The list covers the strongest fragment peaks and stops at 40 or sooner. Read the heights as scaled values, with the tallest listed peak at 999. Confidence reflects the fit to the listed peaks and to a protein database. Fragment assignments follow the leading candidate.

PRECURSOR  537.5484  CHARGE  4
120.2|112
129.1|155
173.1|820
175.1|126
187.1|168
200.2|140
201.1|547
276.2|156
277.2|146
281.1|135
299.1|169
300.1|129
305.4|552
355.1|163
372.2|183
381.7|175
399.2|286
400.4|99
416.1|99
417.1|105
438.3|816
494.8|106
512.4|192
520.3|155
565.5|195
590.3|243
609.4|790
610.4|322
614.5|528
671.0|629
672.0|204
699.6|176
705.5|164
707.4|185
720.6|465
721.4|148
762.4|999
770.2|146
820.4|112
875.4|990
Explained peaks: 175.1 (y1), 399.2 (y3), 200.2 (y3(2+)), 512.4 (y4), 609.4 (y5), 305.4 (y5(2+)), 355.1 (y6(2+)), 614.5 (b12(2+)), 671.0 (b13(2+)), 720.6 (b14(2+)), 770.2 (b15(2+)), 875.4 (b17(2+)), 400.4 (y3 13C), 610.4 (y5 13C)
Proposed sequence: [-17.0265]-QLGSKDGPPHQVLVVPLHSR
Probability: 90%
Could also be: n/a
Chemical formula: C96H155N29O27; Calculated monoisotopic mass: 2146.1647 Da; Explained intensity: 45%; Protein match: Pre-rRNA-processing protein TSR1 homolog (Tsr1, Q5SWD9); Organism: Mus musculus; Measured neutral mass: 2146.164 Da; Stretches of unproven order: Q1-V12, H18-S19

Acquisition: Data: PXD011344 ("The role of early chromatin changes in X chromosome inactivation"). This one is from Mus musculus. Sample conditions: strain: TX1072 female embryonic stem cell line or derived clone; material: embryonic stem cell nuclear extract; extract: anti-FLAG immunoprecipitation, on-bead digest. The digestion used trypsin. Instrument = Orbitrap Fusion; fragmentation = HCD. Fragments were measured at unit resolution, so match them within 0.5 m/z.